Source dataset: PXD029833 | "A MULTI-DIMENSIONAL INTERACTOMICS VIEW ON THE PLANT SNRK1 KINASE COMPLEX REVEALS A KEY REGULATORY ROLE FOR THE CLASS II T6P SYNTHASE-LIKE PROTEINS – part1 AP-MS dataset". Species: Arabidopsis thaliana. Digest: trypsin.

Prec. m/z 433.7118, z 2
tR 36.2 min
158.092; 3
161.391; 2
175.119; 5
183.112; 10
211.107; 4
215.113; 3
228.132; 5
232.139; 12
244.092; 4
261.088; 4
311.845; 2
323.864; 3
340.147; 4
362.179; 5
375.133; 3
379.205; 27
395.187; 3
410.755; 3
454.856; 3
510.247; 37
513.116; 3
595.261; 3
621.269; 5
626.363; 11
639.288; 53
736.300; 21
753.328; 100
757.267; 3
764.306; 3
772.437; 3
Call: INEMFGR
Confidence in the match: 99%
Formula: C37H59N11O11S; Matched intensity: 83%; Bond coverage: 6 of 6; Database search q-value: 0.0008; Source protein: Alpha,alpha-trehalose-phosphate synthase [UDP-forming] 5 (TPS5, O23617); Species: Arabidopsis thaliana; Measured neutral mass: 865.409 Da; Order not shown by the fragments: none
Peak annotations:
ion	m/z
y1-17	158.092
y1	175.119
b2-17	211.107
y2-17	215.113
b2	228.132
y2	232.139
NE internal	244.092
EM internal	261.088
b3-17	340.147
y3-17	362.179
NEM internal	375.133
y3	379.205
y4	510.247
y5	639.288
y6-17	736.300
y6	753.328